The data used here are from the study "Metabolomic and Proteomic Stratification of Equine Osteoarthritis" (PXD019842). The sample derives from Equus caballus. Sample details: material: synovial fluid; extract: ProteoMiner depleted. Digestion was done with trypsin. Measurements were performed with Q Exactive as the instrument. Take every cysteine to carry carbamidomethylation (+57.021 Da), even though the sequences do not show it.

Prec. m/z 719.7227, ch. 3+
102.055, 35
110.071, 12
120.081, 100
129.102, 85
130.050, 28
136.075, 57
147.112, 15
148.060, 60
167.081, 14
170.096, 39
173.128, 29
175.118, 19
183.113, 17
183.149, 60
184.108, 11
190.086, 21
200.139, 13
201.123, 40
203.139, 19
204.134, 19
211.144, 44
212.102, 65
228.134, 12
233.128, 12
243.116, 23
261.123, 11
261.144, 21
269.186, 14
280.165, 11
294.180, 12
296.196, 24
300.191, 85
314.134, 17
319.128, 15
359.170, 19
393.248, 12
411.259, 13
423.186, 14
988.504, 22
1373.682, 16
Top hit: ISLPLPNFSSLNLRETNLE
Match probability: 90%
Mods: none | Molecular formula: C96H157N25O31 | Calculated monoisotopic mass: 2156.1477 Da | Precursor mass error: -0.7 ppm | Matched intensity: 36% | Bond coverage: 5 of 18 | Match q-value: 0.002 | Neutral mass: 2156.146 Da | Termini: one end was not made by the enzyme | Order not shown by the fragments: I1-S2, L3-P4, L5-L11, N12-N17
Marked peaks:
148.060,y1
261.144,y2
988.504,y8
201.123,b2
411.259,b4
130.050,y1-18
183.113,b2-18
296.196,b3-18
393.248,b4-18
173.128,a2
359.170,internal-PNF
102.055,imm. E
120.081,imm. F